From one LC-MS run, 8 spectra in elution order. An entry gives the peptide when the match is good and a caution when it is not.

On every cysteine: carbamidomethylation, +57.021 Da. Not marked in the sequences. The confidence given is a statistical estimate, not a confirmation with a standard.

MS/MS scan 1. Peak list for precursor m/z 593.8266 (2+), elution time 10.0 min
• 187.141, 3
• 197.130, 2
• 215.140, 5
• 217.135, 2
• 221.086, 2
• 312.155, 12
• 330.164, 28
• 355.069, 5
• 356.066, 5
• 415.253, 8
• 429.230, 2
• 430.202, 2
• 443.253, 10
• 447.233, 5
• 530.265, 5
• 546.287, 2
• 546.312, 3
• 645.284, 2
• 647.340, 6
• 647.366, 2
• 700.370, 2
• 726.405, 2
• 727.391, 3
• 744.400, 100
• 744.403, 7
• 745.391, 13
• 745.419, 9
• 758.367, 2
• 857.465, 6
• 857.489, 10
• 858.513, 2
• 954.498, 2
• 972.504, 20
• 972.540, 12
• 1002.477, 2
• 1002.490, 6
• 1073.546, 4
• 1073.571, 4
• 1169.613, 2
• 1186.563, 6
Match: LTDLPTVNSAR - 99%
What each peak is: a2 187.141 | b2-H2O 197.130 | b2 215.140 | b3-H2O 312.155 | b3 330.164 | y4-NH3 430.202 | b4 443.253 | y4 447.233 | y6 647.340 | y7 744.400 | y8 857.489 | y9-H2O 954.498 | y9 972.504 | y10 1073.571

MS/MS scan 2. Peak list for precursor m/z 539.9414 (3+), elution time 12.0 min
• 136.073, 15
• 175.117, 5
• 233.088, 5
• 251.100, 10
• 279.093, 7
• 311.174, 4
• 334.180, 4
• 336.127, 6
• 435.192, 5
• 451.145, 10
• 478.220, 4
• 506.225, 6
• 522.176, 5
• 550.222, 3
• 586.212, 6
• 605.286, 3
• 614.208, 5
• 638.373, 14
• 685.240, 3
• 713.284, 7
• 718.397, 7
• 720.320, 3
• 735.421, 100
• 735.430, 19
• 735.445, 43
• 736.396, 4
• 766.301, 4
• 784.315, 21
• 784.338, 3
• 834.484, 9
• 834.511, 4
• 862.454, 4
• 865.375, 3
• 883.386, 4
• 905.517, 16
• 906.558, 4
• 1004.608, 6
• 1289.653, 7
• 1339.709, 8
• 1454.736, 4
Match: YDGDYVAVPVNIHR - 99%
What each peak is: imm(Y) 136.073 | y1 175.117 | a2 251.100 | b2 279.093 | y5-NH3^2+ 311.174 | b4 451.145 | a5 586.212 | b5 614.208 | y5 638.373 | b6 713.284 | y6-NH3 718.397 | y6 735.430 | b7-H2O 766.301 | b7 784.315 | y7 834.484 | b8-H2O 865.375 | b8 883.386 | y8 905.517 | y9 1004.608 | y12 1339.709 | y13 1454.736

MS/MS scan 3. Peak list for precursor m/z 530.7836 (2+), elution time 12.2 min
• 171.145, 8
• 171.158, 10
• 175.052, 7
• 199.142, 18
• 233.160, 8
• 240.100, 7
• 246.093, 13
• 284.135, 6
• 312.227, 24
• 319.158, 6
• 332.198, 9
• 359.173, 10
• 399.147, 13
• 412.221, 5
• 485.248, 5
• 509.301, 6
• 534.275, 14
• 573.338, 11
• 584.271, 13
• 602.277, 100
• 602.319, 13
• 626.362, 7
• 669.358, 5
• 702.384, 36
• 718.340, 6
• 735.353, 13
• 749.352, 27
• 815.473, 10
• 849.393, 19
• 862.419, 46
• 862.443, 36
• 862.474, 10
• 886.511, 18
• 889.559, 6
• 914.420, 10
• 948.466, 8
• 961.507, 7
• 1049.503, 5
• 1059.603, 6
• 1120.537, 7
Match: VVLFPADDGK - 90%
What each peak is: b2 199.142 | b3 312.227 | y3 319.158 | internal PADD 399.147 | y6-H2O 584.271 | y6 602.277 | y7 749.352 | y8 862.419 | y9 961.507

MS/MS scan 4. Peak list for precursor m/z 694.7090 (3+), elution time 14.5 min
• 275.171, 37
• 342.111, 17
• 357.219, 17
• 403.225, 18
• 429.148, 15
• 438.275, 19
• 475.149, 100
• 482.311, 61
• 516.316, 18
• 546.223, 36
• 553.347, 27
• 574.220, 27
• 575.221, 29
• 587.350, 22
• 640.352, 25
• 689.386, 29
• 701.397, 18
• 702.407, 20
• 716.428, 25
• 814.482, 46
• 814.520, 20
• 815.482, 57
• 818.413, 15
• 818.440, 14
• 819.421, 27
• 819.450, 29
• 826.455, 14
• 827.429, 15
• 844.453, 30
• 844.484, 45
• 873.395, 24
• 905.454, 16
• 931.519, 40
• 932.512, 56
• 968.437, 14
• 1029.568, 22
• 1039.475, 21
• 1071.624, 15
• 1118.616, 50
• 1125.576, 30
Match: RGQNALWNAGGIQYAPPIR - 90%
What each peak is: y4 482.311 | y5 553.347 | b6 640.352 | y7-NH3 827.429 | y7 844.453 | b11 1125.576

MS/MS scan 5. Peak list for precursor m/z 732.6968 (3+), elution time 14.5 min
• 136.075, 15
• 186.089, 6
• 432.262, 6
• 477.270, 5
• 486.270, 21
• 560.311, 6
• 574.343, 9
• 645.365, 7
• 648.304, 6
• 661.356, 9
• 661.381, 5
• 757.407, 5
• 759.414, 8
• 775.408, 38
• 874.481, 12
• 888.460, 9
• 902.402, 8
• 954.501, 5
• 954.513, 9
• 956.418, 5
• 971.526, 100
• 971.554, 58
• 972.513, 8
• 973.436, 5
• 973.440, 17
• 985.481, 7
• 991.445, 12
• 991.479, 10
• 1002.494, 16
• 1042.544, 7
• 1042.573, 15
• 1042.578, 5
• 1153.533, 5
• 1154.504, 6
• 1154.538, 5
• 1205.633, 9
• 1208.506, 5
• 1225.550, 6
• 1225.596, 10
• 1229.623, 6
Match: GQADFSNLSAYAPVNTQSVAR - 90%
What each peak is: imm(Y) 136.075 | b2 186.089 | y4 432.262 | y9-H2O^2+ 477.270 | y9^2+ 486.270 | y5 560.311 | y6 661.356 | y7-H2O 757.407 | y7 775.408 | y8 874.481 | b9-H2O 902.402 | y9-NH3 954.501 | y9 971.526 | b10-H2O 973.436 | b10 991.445 | y10 1042.573 | b11 1154.504 | y11 1205.633 | b12-NH3 1208.506 | b12 1225.550

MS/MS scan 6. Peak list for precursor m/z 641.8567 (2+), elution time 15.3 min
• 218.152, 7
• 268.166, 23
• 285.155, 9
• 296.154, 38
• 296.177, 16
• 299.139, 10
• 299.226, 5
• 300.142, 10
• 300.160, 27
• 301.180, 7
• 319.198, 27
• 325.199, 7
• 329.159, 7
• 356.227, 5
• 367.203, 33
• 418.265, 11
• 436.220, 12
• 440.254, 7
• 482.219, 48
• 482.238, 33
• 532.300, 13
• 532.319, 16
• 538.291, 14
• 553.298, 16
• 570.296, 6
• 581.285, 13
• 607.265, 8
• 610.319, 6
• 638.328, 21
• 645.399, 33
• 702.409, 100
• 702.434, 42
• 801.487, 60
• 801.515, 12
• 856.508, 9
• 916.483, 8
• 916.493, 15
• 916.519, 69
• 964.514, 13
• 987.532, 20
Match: (-17.03)-QALADVGLNVTAK - 99%
What each peak is: y2 218.152 | a3 268.166 | internal GLN 285.155 | y3 319.198 | b4 367.203 | y4 418.265 | b5 482.219 | y5 532.300 | a6 553.298 | b6 581.285 | y6 645.399 | y7 702.409 | y8 801.487 | y9 916.519 | b10 964.514 | y10 987.532

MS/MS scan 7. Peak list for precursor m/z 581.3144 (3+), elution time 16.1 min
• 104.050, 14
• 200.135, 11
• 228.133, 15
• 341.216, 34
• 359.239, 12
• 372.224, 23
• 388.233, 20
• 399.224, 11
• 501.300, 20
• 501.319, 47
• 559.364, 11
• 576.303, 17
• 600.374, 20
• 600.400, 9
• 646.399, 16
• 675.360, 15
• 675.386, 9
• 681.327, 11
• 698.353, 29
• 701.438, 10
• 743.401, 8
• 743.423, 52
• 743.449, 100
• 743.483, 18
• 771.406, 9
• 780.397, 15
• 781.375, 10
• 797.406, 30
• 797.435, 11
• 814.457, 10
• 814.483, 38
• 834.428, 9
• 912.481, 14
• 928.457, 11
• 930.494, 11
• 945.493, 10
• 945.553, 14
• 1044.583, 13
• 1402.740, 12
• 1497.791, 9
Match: VNNELQVMAPSSLLAR - 45%; else VNNEIQVMAPSSLLAR - 45%
Leucine and isoleucine cannot be told apart here.
What each peak is for the first candidate: imm(M) 104.050 | internal QV 228.133 | y3 359.239 | y7^2+ 372.224 | y8-NH3^2+ 399.224 | y5 559.364 | y6 646.399 | b6-NH3 681.327 | b6 698.353 | y7 743.449 | b7-NH3 780.397 | b7 797.406 | y8 814.483 | b8 928.457 | y10 1044.583

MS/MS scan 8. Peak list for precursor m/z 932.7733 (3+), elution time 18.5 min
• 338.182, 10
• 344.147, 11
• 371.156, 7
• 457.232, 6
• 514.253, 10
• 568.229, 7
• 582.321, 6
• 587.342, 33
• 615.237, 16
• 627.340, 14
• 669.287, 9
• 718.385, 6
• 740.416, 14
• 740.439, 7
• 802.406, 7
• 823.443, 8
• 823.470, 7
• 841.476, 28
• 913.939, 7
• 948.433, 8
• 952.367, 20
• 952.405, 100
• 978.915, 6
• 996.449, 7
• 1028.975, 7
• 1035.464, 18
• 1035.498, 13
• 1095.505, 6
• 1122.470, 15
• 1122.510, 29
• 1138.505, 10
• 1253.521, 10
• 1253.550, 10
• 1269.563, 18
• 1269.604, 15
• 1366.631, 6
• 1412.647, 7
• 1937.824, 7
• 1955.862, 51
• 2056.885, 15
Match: AVLDDLLTPSGEGGTTFSSDDMPTLEK - 90%
What each peak is: internal LDD 344.147 | internal PSGE 371.156 | internal LDDL 457.232 | b5 514.253 | y5 587.342 | b6 627.340 | y6 718.385 | b7 740.416 | b8-H2O 823.443 | b8 841.476 | y8 948.433 | y20^2+ 1028.975 | y9 1035.464 | y10 1122.510 | y11 1269.563 | y19-H2O 1937.824 | y19 1955.862 | y20 2056.885

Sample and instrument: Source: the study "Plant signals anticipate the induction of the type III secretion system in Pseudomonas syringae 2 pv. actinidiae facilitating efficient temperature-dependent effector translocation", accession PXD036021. The sample was obtained from Pseudomonas syringae. Secretome of Pseudomonas syringae pv. actinidiae biovar 3 was compared after 24 h in hrp-inducing minimal medium with or without kiwifruit or tomato leaf extract. The study asks how plant signals and temperature affect type III secretion and protein secretion. Proteolysis: trypsin. Instrument = TripleTOF 5600.